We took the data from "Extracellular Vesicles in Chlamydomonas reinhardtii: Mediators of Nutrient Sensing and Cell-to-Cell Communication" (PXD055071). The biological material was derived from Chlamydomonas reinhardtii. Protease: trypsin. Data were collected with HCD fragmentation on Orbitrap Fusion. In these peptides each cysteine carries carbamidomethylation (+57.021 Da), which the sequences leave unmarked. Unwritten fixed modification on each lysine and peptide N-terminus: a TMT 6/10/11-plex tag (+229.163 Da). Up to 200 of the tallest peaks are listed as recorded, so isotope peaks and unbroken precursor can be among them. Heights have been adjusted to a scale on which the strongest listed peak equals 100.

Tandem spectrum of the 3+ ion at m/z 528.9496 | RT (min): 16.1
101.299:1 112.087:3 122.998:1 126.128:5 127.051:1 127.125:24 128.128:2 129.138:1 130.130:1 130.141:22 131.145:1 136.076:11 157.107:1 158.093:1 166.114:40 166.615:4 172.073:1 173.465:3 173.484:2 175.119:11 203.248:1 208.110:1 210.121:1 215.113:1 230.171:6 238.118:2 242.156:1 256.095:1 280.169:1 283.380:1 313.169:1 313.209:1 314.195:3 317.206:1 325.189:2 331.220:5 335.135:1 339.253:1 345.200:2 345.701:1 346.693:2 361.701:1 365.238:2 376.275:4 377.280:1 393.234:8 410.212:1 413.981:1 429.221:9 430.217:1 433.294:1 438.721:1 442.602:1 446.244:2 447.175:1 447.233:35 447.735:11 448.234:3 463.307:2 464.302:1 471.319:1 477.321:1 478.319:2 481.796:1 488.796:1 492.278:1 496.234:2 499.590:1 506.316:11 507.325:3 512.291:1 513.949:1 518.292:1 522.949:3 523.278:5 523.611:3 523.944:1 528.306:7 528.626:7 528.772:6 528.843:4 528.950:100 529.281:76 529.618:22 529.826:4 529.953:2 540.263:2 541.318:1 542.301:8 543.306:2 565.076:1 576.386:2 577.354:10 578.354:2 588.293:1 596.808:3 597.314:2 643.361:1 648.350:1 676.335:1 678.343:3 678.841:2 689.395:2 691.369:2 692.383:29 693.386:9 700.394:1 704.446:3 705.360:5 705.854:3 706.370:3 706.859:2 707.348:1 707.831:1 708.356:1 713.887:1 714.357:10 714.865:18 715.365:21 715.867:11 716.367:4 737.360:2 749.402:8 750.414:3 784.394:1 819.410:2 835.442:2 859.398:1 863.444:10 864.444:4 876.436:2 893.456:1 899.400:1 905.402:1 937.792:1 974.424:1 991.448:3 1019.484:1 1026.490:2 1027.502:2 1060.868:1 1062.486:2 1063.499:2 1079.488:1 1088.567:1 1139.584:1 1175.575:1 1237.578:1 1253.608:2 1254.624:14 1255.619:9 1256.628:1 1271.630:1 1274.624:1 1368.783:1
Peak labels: 175.119 -> y1+, 331.220 -> y2+, 166.114 -> y2++, 446.244 -> y3+, 280.169 -> y4++, 361.701 -> y5++, 893.456 -> y7+, 447.233 -> y7++, 540.263 -> y9++, 596.808 -> y10++, 393.234 -> b1+, 506.316 -> b2+, 577.354 -> b3+, 692.383 -> b4+, 749.402 -> b5+, 863.444 -> b6+, 1139.584 -> b8+, 1254.624 -> b9+, 157.107 -> y1-H2O+, 158.093 -> y1-NH3+, 313.209 -> y2-H2O+, 314.195 -> y2-NH3+, 429.221 -> y3-NH3+, 215.113 -> y3-NH3++, 541.318 -> y4-H2O+, 542.301 -> y4-NH3+, 705.360 -> y5-NH3+, 819.410 -> y6-NH3+, 410.212 -> y6-NH3++, 876.436 -> y7-NH3+, 438.721 -> y7-NH3++, 991.448 -> y8-NH3+, 496.234 -> y8-NH3++, 1062.486 -> y9-NH3+, 1175.575 -> y10-NH3+, 588.293 -> y10-NH3++, 365.238 -> a1+, 478.319 -> a2+, 522.949 -> p-H2O+++, 523.278 -> p-NH3+++, 528.950 -> p+++, 172.073 -> internal-GN, 335.135 -> internal-GNY, 112.087 -> Imm-R-NH3, 136.076 -> Imm-Y, 230.171 -> tag ion, 126.128 -> tag reporter, 127.125 -> tag reporter, 128.128 -> tag reporter, 129.138 -> tag reporter, 130.130 -> tag reporter, 130.141 -> tag reporter, 131.145 -> tag reporter, 166.615 -> y2++ iso1, 447.735 -> y7++ iso1, 448.234 -> y7++ iso2, 523.611 -> p-NH3+++ iso1, 523.944 -> p-NH3+++ iso2, 529.281 -> p+++ iso1, 529.618 -> p+++ iso2, 529.953 -> p+++ iso3, 543.306 -> y4-NH3+ iso1, 578.354 -> b3+ iso1, 597.314 -> y10++ iso1, 693.386 -> b4+ iso1, 706.370 -> y5-NH3+ iso1, 864.444 -> b6+ iso1, 1255.619 -> b9+ iso1, 1256.628 -> b9+ iso2
Rank 1: YLADGNYLDRR (0.99)
Modified residues: only the fixed ones
Molecular formula: C67[13C]4H110N19[15N]O21
Precursor mass error: +0.7 ppm
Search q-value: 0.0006
Observed mass: 1583.827 Da
Order taken from the database: none